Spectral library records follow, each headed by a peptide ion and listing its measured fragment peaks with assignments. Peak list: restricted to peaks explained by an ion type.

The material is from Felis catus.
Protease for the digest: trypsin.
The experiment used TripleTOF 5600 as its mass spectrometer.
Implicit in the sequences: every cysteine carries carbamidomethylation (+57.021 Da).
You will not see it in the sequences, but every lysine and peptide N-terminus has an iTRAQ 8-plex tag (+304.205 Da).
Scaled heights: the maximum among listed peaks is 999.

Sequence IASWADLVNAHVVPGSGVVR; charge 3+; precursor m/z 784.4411
110.072  309 [immonium H]
159.092  100 [immonium W]
175.119  143 [y1]
181.109  27 [internal AH-CO]
209.104  43 [internal AH]
209.140  60 [internal HV-CO]
237.134  64 [internal HV]
257.160  31 [y2-NH3]
274.118  39 [internal SW]
299.133  42 [internal PGSG]
308.171  46 [internal AHV]
323.147  48 [internal NAH]
336.203  40 [internal HVV]
373.153  56 [internal WAD]
390.302  56 [a1]
418.295  363 [b1]
422.215  51 [internal VNAH]
430.280  28 [y4]
460.184  36 [internal SWAD]
489.332  183 [b2]
558.350  62 [b3-H2O]
574.329  41 [y6]
576.366  126 [b3]
654.363  95 [y7-NH3]
671.382  999 [y7]
744.447  34 [b4-H2O]
753.430  27 [y8-NH3]
762.441  73 [b4]
770.454  510 [y8]
833.478  62 [b5]
869.526  412 [y9]
948.503  626 [b6]
1006.590  140 [y10]
1061.585  170 [b7]
1077.617  64 [y11]
1160.678  46 [b8]
1191.670  89 [y12]
1274.720  32 [b9]
1290.712  36 [y13]
1345.732  118 [b10]
1482.803  53 [b11]
1581.880  33 [b12]
Posterior probability: 0.99

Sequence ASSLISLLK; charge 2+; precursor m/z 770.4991
305.211  72 [whole tag]
376.251  118 [b1]
451.318  166 [y1]
463.278  46 [b2]
532.300  41 [b3-H2O]
550.314  34 [b3]
564.396  52 [y2]
645.395  53 [b4-H2O]
663.387  94 [b4]
677.491  22 [y3]
764.523  60 [y4]
776.493  75 [b5]
845.505  73 [b6-H2O]
863.518  43 [b6]
877.600  23 [y5]
958.588  42 [b7-H2O]
976.585  37 [b7]
1089.697  43 [b8]
1164.768  31 [y8]
1539.995  999 [p]
Posterior probability: 0.99

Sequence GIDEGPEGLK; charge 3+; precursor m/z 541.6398
362.233  519 [b1]
447.321  105 [a2]
451.310  999 [y1]
475.327  153 [b2]
564.400  162 [y2]
590.355  462 [b3]
621.423  230 [y3]
732.461  105 [y4-H2O]
776.406  686 [b5]
847.531  114 [y5]
1059.508  126 [b8]
Posterior probability: 0.99

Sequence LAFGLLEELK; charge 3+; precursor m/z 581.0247
305.213  198 [whole tag]
390.302  144 [a1]
418.294  866 [b1]
451.316  999 [y1]
461.336  83 [a2]
489.332  764 [b2]
564.399  389 [y2]
608.408  120 [a3]
636.403  40 [b3]
675.440  73 [y3-H2O]
693.427  92 [b4]
693.445  381 [y3]
804.470  60 [y4-H2O]
822.476  160 [y4]
919.601  124 [b6]
935.562  65 [y5]
1048.646  80 [b7]
Posterior probability: 0.99